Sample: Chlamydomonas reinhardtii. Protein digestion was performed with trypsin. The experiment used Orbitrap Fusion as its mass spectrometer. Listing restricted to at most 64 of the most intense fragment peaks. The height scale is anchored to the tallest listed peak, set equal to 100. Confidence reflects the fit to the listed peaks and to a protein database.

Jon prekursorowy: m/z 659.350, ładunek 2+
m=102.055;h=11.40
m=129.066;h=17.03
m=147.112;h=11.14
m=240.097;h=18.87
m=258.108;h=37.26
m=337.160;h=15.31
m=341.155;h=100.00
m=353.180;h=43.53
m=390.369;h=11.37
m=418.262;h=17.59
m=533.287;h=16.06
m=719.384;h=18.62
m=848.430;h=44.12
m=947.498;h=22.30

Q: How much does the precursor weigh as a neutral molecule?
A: It is 1316.685 Da, since (m/z − 1.00728) × 2 gives that value.

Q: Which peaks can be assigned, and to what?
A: 102.055 a1; 147.112 y1; 240.097 b2-H2O; 258.108 b2; 353.180 b3-H2O; 418.262 y4; 533.287 y5; 719.384 y7; 848.430 y8; 947.498 y9

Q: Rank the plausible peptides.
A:
1. EQIVESVDASLK - 0.99

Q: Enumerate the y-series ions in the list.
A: y1, y4, y5, y7, y8 and y9.